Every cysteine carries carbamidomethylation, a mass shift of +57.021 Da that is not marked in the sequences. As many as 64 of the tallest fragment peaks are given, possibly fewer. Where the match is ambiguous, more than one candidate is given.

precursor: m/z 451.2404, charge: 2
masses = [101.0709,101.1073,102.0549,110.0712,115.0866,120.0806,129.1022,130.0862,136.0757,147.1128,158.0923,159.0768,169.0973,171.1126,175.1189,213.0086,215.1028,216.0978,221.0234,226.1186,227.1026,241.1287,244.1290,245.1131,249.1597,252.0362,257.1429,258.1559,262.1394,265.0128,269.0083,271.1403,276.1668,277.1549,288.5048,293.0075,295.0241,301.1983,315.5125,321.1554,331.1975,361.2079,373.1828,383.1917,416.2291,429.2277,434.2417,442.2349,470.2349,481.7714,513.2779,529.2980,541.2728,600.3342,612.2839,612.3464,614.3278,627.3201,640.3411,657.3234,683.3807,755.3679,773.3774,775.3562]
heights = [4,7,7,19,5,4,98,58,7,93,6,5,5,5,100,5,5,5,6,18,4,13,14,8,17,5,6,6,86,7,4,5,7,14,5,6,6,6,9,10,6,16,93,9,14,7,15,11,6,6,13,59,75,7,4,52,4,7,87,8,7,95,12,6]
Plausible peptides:
#1 TRDPAVDK (confidence 99%)
Modified residues: none; Calculated monoisotopic mass: 900.4665 Da; Intensity explained: 70%; Bond coverage: 6 of 7; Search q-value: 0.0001; Order not shown by the fragments: T1-R2
Labelled peaks: y(1)-H2O at 129.1022, b(7) at 755.3679, b(3) at 373.1828, y(1) at 147.1128, b(6) at 640.3411, y(2) at 262.1394, b(5) at 541.2728, y(5) at 529.2980, y(1)-NH3 at 130.0862, a(6) at 612.3464, y(3) at 361.2079, y(2)-H2O at 244.1290, b(2)-NH3 at 241.1287, a(5) at 513.2779, precursor-H2O^2+ at 442.2349, int. DPAV at 383.1917, y(2)-NH3 at 245.1131, immonium K at 101.1073, b(4) at 470.2349, b(2) at 258.1559, int. AV at 171.1126, int. PA at 169.0973, int. VD at 215.1028, b(5)^2+ at 271.1403

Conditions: The proteins had been digested by trypsin. Instrument: Orbitrap Exploris 480; fragmentation: HCD.